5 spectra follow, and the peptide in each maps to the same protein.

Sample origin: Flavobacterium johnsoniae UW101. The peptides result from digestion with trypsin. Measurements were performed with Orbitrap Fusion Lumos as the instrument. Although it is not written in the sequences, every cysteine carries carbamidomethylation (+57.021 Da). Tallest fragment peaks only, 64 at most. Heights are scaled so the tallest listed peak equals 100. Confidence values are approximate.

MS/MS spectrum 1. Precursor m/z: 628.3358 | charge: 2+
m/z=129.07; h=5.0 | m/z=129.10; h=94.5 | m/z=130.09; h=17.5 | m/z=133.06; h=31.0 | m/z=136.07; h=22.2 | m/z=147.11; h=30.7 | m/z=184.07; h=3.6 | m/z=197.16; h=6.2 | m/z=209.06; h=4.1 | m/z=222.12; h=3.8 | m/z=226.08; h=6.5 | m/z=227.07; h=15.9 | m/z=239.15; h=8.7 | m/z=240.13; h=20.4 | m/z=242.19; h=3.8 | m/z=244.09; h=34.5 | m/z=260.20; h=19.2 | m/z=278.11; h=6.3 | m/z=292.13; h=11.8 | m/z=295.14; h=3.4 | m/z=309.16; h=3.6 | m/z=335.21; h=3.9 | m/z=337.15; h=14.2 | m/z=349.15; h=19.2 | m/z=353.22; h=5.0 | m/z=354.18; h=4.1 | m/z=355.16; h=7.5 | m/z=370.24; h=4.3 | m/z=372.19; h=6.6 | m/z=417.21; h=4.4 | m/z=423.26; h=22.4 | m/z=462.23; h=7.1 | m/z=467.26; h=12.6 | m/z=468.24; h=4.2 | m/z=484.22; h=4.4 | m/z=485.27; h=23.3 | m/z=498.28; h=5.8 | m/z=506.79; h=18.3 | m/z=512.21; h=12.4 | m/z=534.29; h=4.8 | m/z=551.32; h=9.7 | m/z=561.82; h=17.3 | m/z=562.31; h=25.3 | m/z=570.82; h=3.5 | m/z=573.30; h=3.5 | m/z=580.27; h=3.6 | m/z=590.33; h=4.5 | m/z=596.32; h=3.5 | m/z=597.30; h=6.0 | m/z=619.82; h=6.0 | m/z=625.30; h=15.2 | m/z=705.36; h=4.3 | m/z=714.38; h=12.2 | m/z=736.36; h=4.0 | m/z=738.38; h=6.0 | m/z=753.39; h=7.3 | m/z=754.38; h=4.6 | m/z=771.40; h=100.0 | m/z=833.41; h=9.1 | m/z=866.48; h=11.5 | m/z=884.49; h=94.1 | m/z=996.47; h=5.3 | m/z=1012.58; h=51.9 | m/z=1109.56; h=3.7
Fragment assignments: 147.11 = y1 +K | 260.20 = y2 +L | 423.26 = y3 +Y | 551.32 = y4 +Q | 714.38 = y5 +Y | 771.40 = y6 +G | 884.49 = y7 +L | 1012.58 = y8 +K | 506.79 = y8++ | 570.82 = y9++ +Q | 244.09 = b2 +DQ | 372.19 = b3 +K | 485.27 = b4 +L | 705.36 = b6 +GY | 833.41 = b7 +Q | 417.21 = b7++ | 996.47 = b8 +Y | 1109.56 = b9 +L | 129.10 = y1-H2O | 130.09 = y1-NH3 | 242.19 = y2-H2O | 534.29 = y4-NH3 | 498.28 = y8-NH3++ | 562.31 = y9-NH3++ | 226.08 = b2-H2O | 227.07 = b2-NH3 | 354.18 = b3-H2O | 355.16 = b3-NH3 | 467.26 = b4-H2O | 468.24 = b4-NH3 | 619.82 = parent-NH3++ | 292.13 = YQ internal | 349.15 = GYQ internal | 370.24 = QKL internal | 462.23 = LGYQ internal | 512.21 = GYQY internal | 136.07 = Y immonium
Interpretation: DQKLGYQYLK, secure

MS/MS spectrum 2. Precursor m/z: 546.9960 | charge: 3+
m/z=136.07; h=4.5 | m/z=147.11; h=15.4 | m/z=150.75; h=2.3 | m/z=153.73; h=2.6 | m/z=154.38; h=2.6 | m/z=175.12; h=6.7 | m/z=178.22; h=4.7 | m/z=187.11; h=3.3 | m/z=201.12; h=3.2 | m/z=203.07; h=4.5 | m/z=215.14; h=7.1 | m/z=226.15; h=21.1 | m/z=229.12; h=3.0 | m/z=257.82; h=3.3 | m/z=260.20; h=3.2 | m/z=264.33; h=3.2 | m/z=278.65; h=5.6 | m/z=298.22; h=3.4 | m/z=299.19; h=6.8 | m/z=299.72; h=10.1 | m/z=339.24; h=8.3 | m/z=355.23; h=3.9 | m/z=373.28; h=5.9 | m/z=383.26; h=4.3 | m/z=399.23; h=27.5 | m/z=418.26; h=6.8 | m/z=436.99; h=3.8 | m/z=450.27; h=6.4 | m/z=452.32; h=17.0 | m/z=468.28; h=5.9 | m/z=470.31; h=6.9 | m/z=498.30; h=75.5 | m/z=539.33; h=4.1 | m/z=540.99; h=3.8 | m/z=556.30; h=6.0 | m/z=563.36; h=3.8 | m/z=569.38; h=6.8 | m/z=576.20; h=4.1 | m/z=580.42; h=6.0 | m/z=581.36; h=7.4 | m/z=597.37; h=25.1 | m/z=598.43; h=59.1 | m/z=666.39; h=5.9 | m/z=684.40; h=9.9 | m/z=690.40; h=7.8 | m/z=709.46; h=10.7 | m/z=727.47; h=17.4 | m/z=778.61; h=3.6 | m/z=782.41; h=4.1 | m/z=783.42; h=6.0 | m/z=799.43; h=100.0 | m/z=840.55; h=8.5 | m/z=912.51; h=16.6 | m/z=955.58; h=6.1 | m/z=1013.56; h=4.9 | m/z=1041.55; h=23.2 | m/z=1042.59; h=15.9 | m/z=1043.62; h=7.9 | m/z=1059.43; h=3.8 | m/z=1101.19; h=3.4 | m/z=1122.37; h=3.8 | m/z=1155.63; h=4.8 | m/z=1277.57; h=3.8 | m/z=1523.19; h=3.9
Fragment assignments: 147.11 = y1 +K | 260.20 = y2 +L | 373.28 = y3 +L | 598.43 = y5 +PK | 299.72 = y5++ | 727.47 = y6 +E | 840.55 = y7 +I | 955.58 = y8 +D | 399.23 = b3 +RIE | 498.30 = b4 +V | 597.37 = b5 +V | 299.19 = b5++ | 684.40 = b6 +S | 799.43 = b7 +D | 912.51 = b8 +I | 1041.55 = b9 +E | 690.40 = b12++ +PKL | 709.46 = y6-H2O | 355.23 = y6-H2O++ | 666.39 = b6-H2O | 782.41 = b7-NH3 | 470.31 = a4 | 569.38 = a5 | 1013.56 = a9 | 540.99 = parent-H2O+++ | 187.11 = VS internal | 201.12 = EV-CO internal | 203.07 = SD internal | 226.15 = PK internal | 229.12 = EV internal | 339.24 = PKL internal | 452.32 = PKLL internal | 468.28 = IEPK internal
Interpretation: RIEVVSDIEPKLLK, secure

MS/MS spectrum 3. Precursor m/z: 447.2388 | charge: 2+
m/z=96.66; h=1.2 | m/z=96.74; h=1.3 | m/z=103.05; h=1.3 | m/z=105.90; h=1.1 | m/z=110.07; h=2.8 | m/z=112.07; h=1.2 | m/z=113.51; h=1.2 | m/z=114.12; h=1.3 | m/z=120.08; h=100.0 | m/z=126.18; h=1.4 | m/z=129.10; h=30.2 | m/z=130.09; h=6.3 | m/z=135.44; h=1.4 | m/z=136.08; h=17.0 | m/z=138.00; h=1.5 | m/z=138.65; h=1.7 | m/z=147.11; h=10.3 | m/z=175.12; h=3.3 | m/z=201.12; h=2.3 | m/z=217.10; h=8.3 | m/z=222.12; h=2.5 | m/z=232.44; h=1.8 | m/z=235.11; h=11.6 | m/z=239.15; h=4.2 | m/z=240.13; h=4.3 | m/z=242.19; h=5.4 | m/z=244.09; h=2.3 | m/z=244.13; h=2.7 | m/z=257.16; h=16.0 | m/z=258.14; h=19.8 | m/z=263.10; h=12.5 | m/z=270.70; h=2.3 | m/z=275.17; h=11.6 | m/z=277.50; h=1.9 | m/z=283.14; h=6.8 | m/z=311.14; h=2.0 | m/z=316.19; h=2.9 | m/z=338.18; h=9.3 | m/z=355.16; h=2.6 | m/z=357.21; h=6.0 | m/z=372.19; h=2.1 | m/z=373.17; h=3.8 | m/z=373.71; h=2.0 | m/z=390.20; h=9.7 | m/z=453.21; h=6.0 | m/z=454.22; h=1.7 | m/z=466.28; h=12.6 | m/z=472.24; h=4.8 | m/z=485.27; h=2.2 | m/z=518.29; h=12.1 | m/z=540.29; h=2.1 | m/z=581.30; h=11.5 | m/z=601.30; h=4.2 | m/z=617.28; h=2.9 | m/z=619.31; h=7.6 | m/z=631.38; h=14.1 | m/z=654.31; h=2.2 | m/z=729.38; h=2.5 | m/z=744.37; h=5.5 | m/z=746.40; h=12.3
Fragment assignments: 147.11 = y1 +K | 275.17 = y2 +Q | 390.20 = y3 +D | 518.29 = y4 +K | 631.38 = y5 +L | 316.19 = y5++ | 746.40 = y6 +D | 373.71 = y6++ | 263.10 = b2 +FD | 619.31 = b5 +LKD | 129.10 = y1-H2O | 130.09 = y1-NH3 | 257.16 = y2-H2O | 258.14 = y2-NH3 | 372.19 = y3-H2O | 373.17 = y3-NH3 | 729.38 = y6-NH3 | 244.13 = b4-NH3++ | 601.30 = b5-H2O | 235.11 = a2 | 242.19 = LK internal | 244.09 = DQ internal | 357.21 = DLK internal | 472.24 = DLKD internal | 485.27 = LKDQ internal | 120.08 = F immonium
Interpretation: FDLKDQK, secure

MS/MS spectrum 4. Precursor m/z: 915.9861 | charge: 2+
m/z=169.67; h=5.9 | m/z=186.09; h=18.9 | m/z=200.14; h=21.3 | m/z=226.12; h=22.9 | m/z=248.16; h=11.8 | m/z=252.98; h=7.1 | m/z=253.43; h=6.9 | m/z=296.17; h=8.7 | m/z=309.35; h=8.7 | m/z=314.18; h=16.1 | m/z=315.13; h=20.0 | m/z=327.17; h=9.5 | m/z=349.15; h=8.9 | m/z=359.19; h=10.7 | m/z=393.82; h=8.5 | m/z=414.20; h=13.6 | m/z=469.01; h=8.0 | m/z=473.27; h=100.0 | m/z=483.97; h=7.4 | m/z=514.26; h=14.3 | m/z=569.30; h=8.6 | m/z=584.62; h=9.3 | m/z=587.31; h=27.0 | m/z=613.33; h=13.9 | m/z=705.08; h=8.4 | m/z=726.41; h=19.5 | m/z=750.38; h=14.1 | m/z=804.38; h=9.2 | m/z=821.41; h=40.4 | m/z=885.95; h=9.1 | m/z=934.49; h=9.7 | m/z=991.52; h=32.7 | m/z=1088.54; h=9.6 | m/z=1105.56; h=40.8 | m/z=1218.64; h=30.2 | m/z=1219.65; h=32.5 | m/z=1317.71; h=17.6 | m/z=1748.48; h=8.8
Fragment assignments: 248.16 = y2 +TK | 473.27 = y4 +PQ | 587.31 = y5 +N | 750.38 = y6 +Y | 821.41 = y7 +A | 934.49 = y8 +I | 991.52 = y9 +G | 1105.56 = y10 +N | 1218.64 = y11 +L | 1317.71 = y12 +V | 200.14 = b2 +AK | 314.18 = b3 +N | 514.26 = b5 +AE | 613.33 = b6 +V | 726.41 = b7 +L | 359.19 = y3-NH3 | 569.30 = y5-H2O | 804.38 = y7-NH3 | 1088.54 = y10-NH3 | 296.17 = b3-H2O | 186.09 = NA internal | 226.12 = PQ internal | 315.13 = NAE internal | 327.17 = PQT internal | 349.15 = AYN internal | 414.20 = NAEV internal | 1219.65 = y11 13C
Interpretation: AKNAEVLNGIAYNPQTK, secure

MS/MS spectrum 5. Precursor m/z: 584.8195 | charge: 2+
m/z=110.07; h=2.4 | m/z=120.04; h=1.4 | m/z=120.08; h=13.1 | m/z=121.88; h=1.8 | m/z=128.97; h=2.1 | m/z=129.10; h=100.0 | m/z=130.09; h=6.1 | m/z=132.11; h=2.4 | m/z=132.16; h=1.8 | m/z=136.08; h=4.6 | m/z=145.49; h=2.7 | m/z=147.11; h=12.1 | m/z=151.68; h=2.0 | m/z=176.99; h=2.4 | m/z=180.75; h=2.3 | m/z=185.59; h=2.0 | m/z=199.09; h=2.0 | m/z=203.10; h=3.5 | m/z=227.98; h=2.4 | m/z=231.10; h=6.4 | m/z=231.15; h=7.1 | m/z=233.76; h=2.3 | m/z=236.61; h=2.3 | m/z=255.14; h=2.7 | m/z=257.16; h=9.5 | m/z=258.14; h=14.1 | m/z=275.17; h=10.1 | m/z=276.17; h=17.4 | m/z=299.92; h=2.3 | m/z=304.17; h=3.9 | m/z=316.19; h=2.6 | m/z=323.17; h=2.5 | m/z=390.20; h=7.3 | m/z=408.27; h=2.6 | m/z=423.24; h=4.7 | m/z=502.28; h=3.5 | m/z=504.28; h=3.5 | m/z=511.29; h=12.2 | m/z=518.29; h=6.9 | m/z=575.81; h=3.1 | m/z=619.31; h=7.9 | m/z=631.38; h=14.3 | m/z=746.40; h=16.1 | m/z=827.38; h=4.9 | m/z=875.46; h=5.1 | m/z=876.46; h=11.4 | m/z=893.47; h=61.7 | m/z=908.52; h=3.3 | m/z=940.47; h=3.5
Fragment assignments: 147.11 = y1 +K | 275.17 = y2 +Q | 390.20 = y3 +D | 518.29 = y4 +K | 631.38 = y5 +L | 316.19 = y5++ | 746.40 = y6 +D | 893.47 = y7 +F | 511.29 = y8++ +K | 276.17 = b2 +FK | 423.24 = b3 +F | 129.10 = y1-H2O | 130.09 = y1-NH3 | 257.16 = y2-H2O | 258.14 = y2-NH3 | 875.46 = y7-H2O | 502.28 = y8-H2O++ | 876.46 = b7-H2O | 575.81 = parent-H2O++ | 504.28 = KFDL internal | 120.08 = F immonium
Interpretation: FKFDLKDQK, secure

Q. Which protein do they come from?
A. Glutamine cyclotransferase (Fjoh_4569, A5FB48).

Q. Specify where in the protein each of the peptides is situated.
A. FKFDLKDQK (80-88), FDLKDQK (82-88), DQKLGYQYLK (86-95), RIEVVSDIEPKLLK (110-123), AKNAEVLNGIAYNPQTK (314-330).

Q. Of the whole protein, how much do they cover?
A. 47 of its 349 residues (13%).